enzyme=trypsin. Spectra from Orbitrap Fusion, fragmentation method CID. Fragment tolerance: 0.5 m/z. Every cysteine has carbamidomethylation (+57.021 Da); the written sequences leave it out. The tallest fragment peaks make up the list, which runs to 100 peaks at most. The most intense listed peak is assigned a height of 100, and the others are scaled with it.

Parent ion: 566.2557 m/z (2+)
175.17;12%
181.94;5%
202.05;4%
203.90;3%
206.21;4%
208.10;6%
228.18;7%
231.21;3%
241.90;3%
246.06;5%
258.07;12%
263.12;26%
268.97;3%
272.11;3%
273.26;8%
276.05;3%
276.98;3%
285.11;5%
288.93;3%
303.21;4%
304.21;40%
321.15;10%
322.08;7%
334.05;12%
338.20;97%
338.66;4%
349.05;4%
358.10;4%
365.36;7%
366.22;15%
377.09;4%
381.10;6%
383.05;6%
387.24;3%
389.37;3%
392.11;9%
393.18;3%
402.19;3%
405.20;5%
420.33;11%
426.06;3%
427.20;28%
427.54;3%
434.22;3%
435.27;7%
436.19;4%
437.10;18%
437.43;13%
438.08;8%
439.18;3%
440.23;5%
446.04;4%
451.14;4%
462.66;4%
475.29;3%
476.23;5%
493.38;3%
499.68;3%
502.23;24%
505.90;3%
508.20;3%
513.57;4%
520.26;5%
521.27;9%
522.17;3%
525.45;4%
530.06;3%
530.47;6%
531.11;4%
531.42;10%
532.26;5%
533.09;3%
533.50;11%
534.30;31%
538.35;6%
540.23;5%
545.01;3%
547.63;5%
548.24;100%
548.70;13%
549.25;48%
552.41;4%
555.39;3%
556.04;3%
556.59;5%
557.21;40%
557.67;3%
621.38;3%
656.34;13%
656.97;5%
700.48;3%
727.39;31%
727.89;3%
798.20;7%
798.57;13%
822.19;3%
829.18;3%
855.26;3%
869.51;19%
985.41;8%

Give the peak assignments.
303.21 y3; 440.23 y4; 656.34 y6; 727.39 y7; 798.57 y8; 869.51 y9; 263.12 b2; 334.05 b3; 405.20 b4; 476.23 b5; 985.41 b10; 228.18 y2-18; 387.24 b4-18; 557.21 p-18^2

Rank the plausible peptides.
DM[Oxidation]AAASEHGVK - 0.99

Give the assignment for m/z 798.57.
m/z 798.57 is assigned as y8, that is, the last 8 residues (AASEHGVK), charge 1+.

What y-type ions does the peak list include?
y3, y4, y6, y7, y8 and y9.

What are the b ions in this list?
b2, b3, b4, b5 and b10.

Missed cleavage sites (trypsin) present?
No missed sites.